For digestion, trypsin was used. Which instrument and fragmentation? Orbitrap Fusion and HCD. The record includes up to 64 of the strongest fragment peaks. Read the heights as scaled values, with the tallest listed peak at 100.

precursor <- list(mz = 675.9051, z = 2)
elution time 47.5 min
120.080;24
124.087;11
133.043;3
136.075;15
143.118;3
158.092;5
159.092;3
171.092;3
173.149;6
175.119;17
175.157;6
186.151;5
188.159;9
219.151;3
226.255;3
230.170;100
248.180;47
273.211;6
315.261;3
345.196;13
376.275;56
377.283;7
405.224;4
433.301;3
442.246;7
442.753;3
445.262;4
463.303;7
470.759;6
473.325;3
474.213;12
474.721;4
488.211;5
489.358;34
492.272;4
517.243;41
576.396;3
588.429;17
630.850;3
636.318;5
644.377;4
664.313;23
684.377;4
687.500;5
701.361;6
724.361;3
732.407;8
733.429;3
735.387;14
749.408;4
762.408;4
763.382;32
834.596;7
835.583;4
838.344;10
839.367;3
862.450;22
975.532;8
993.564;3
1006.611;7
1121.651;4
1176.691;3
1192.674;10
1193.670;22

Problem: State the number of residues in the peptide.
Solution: Number of residues: 8.

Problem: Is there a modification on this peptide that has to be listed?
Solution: Yes. Mods: a TMT 6/10/11-plex tag on the N-terminus and a TMT 6/10/11-plex tag on K8.

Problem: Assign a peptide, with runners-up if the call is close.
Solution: [TMT6plex]-DGDFVVLK[TMT6plex]
Reliability: 99%

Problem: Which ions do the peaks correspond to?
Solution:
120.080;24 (F immonium)
124.087;11 (unknown)
133.043;3 (unknown)
136.075;15 (unknown)
143.118;3 (unknown)
158.092;5 (unknown)
159.092;3 (unknown)
171.092;3 (unknown)
173.149;6 (unknown)
175.119;17 (unknown)
175.157;6 (unknown)
186.151;5 (unknown)
188.159;9 (unknown)
219.151;3 (unknown)
226.255;3 (unknown)
230.170;100 (tag ion)
248.180;47 (unknown)
273.211;6 (unknown)
315.261;3 (unknown)
345.196;13 (b1)
376.275;56 (y1)
377.283;7 (unknown)
405.224;4 (unknown)
433.301;3 (unknown)
442.246;7 (unknown)
442.753;3 (unknown)
445.262;4 (unknown)
463.303;7 (unknown)
470.759;6 (unknown)
473.325;3 (unknown)
474.213;12 (unknown)
474.721;4 (unknown)
488.211;5 (unknown)
489.358;34 (y2)
492.272;4 (unknown)
517.243;41 (b3)
576.396;3 (unknown)
588.429;17 (y3)
630.850;3 (unknown)
636.318;5 (a4)
644.377;4 (unknown)
664.313;23 (b4)
684.377;4 (unknown)
687.500;5 (y4)
701.361;6 (unknown)
724.361;3 (unknown)
732.407;8 (unknown)
733.429;3 (unknown)
735.387;14 (a5)
749.408;4 (unknown)
762.408;4 (unknown)
763.382;32 (b5)
834.596;7 (unknown)
835.583;4 (unknown)
838.344;10 (unknown)
839.367;3 (unknown)
862.450;22 (b6)
975.532;8 (b7)
993.564;3 (unknown)
1006.611;7 (y7)
1121.651;4 (unknown)
1176.691;3 (unknown)
1192.674;10 (unknown)
1193.670;22 (unknown)

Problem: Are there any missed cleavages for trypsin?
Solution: Missed cleavages: none.

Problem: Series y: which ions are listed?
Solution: y1, y2, y3, y4 and y7.

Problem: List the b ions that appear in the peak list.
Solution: b1, b3, b4, b5, b6 and b7.

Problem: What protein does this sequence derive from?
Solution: tRNA (adenine(58)-N(1))-methyltransferase non-catalytic subunit TRM6 (TRMT6, Q9UJA5), residues 22 to 29.